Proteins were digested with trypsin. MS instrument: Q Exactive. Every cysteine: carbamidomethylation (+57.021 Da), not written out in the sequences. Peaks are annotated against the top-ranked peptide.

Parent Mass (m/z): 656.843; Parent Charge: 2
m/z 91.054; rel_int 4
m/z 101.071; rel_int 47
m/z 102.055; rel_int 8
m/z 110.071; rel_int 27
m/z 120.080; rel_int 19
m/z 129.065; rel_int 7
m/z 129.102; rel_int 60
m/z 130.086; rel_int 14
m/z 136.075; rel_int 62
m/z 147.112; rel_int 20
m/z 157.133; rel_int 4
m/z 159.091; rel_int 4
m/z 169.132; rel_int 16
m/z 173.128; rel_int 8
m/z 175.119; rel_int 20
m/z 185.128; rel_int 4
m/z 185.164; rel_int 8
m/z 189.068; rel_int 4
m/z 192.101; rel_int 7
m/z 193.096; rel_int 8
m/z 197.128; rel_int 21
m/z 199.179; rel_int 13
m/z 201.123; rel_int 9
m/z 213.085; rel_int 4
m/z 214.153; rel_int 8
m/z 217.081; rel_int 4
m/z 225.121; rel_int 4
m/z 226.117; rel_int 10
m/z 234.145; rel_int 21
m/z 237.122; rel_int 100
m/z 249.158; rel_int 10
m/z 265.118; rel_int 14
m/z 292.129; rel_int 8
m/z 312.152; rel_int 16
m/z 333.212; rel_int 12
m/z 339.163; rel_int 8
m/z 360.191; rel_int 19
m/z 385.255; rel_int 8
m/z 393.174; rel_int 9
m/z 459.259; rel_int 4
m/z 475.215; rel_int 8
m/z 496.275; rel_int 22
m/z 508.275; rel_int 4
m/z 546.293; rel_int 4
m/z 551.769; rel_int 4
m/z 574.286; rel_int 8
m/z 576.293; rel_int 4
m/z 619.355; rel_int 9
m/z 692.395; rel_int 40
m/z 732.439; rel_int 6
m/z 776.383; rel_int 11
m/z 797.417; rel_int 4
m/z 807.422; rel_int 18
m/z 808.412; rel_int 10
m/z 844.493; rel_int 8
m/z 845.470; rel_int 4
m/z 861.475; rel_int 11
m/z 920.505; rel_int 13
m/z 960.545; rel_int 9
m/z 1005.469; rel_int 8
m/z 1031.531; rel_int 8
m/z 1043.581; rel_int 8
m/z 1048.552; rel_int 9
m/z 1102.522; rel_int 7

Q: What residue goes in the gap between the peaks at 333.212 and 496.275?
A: The separation is 163.063, consistent with tyrosine (Y) at residue mass 163.063.

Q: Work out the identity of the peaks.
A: 147.112 y1 +K | 234.145 y2 +S | 333.212 y3 +V | 496.275 y4 +Y | 692.395 y6 +PV | 807.422 y7 +D | 920.505 y8 +I | 1048.552 y9 +Q | 265.118 b2 +TY | 393.174 b3 +Q | 129.102 y1-H2O | 130.086 y1-NH3 | 1031.531 y9-NH3 | 237.122 a2 | 169.132 PV-CO internal | 197.128 PV internal | 213.085 DP internal | 292.129 YQ internal | 312.152 DPV internal | 360.191 PVY internal | 459.259 PVYV internal | 475.215 DPVY internal | 546.293 PVYVS internal | 101.071 Imm-Q | 136.075 Imm-Y

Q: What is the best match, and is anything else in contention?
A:
* TYQIDPVYVSK (99%)

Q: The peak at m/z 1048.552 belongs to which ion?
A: The peak at m/z 1048.552 is y9: the last 9 residues (QIDPVYVSK), charge 1+.